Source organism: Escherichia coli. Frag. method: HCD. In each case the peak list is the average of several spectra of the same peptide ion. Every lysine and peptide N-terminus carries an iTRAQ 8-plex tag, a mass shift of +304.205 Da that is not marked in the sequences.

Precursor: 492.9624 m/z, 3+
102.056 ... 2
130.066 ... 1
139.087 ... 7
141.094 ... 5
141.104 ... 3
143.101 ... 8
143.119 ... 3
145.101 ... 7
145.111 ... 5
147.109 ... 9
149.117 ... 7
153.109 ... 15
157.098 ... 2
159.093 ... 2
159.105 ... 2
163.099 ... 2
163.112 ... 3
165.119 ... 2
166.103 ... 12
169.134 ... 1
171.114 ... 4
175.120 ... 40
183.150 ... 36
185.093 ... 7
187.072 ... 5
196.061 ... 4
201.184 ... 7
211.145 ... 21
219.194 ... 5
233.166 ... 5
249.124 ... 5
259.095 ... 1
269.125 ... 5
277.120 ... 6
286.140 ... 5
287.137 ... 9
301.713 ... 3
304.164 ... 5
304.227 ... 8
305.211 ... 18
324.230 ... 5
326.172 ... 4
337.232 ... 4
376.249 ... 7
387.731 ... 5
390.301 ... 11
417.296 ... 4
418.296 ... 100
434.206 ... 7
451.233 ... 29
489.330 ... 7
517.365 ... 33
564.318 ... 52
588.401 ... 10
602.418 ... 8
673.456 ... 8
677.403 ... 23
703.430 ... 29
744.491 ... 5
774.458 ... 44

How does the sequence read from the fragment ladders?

Given a precursor m/z of 492.9624 and a charge of 3+, the neutral mass equals 1475.865 Da.

y series | from C-terminus | start H2O + H+ (19.018):
y1 175.120: +156.102 = R
y2 304.164: +129.044 = E
y3 451.233: +147.069 = F
y4 564.318: +113.085 = L/I
y5 677.403: +113.085 = L/I
y6 774.458: +97.055 = P
Between the last y ion and the whole peptide (MH+): 702.41 = unidentified residues

b series, read from the N-terminus, beginning at a proton (1.007):
b1 418.296: +417.289 = L/I with the terminal +304.21
b2 517.365: +99.069 = V
b3 588.401: +71.036 = A
b4 703.430: +115.029 = D

The matching sequence is LVADPLLFER, which has a calculated mass of 1475.865 Da. Telling L from I takes more than these masses.

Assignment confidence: very high
Assignments: y1 175.120, y2 304.164, y3 451.233, y4 564.318, y5 677.403, y6 774.458, y6^2 387.731, b1 418.296, b2 517.365, b3 588.401, b4 703.430, y2-NH3 287.137, y3-NH3 434.206, a1 390.301, int(VA-CO) 143.119, int(VA) 171.114, int(PL-CO) 183.150, int(AD) 187.072, int(PL) 211.145, int(FE-CO) 249.124, int(FE) 277.120, int(VAD) 286.140, int(PLL) 324.230, int(DPL) 326.172, imm E 102.056, whole tag 305.211